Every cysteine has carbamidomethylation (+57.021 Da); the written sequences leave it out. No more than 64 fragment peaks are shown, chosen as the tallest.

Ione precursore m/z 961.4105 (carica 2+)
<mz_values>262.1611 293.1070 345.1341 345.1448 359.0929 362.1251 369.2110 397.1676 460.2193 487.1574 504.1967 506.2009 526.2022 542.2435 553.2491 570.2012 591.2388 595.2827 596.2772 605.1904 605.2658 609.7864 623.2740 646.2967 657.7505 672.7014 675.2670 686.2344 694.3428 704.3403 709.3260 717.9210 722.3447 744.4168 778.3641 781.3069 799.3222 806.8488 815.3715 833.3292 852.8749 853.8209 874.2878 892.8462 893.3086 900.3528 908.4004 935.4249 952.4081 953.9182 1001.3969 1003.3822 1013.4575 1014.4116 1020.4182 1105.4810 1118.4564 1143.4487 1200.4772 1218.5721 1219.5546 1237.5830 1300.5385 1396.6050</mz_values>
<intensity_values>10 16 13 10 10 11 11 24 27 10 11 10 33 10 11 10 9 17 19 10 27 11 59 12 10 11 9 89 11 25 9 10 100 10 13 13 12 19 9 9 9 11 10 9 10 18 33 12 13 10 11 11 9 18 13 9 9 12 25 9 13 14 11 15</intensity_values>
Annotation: 397.17 (y3 +SQY), 526.20 (y4 +E), 686.23 (y5 +C), 799.32 (y6 +L), 900.35 (y7 +T), 1014.41 (y8 +N), 1143.45 (y9 +E), 1200.48 (y10 +G), 460.22 (b4), 623.27 (b5 +Y), 722.34 (b6 +V), 908.40 (b8 +GE), 1396.61 (b12), 293.11 (y2-17), 781.31 (y6-18), 605.27 (b5-18), 704.34 (b6-18), 1105.48 (b10-18), 1218.57 (b11-18), 1219.55 (b11-17), 595.28 (a5), 952.41 (parent-18(2+)), 345.13 (internal ENT)
Suggested sequence: IVCSYVGENTLCESQY, 0.99
PTMs: only the fixed ones
Error: -8.8 ppm
Matched intensity: 59%
Bonds covered: 10 of 15
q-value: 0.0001
Measured neutral mass: 1920.806 Da
Termini: one end was not made by the enzyme

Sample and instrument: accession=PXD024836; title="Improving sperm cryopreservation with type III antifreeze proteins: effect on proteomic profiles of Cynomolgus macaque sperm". Sample conditions: organism: Macaca fascicularis; material: sperm. The digesting enzyme was trypsin. Run on timsTOF Pro.